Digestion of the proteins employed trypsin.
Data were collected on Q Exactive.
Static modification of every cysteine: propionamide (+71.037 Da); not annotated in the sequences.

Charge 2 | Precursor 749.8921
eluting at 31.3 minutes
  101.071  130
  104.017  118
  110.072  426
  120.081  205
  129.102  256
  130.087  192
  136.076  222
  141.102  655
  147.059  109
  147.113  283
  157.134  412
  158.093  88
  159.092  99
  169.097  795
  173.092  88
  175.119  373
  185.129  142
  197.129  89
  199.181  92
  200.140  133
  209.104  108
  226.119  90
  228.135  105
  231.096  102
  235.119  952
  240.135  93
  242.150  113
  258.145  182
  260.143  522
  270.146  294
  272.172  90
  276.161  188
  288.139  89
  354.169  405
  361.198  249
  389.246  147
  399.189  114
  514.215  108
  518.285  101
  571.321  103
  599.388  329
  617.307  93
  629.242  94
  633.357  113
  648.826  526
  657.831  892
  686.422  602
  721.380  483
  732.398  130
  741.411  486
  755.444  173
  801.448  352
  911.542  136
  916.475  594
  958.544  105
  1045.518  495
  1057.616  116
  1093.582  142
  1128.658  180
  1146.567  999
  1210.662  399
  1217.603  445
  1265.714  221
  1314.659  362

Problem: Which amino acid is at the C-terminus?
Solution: That is arginine (R).

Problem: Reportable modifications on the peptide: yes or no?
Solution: No, none.

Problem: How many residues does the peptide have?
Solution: The peptide is 14 residues long.

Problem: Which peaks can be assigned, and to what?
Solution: y1 = 175.12, y5 = 599.39, y6 = 686.42, y7 = 801.45, y8 = 916.48, y9 = 1045.52, y10 = 1146.57, y11 = 1217.60, y12 = 1314.66, y12++ = 657.83, b2 = 185.13, y1-NH3 = 158.09, y12-H2O++ = 648.83, a2 = 157.13, internal PAT = 270.15, internal PATE = 399.19, internal PATED = 514.22, internal PATEDD = 629.24

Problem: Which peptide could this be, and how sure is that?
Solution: {"AIPATEDDSPLLTR": "strong", "AIPTAEDDSPLLTR": "very weak"}
More than one peptide fits the precursor and some of the fragments.

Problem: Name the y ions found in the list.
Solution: y1, y5, y6, y7, y8, y9, y10, y11 and y12.

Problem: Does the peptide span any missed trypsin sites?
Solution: None present.

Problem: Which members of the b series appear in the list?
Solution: b2.

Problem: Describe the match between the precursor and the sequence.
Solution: Calculated m/z: 749.8910; error: +1.4 ppm.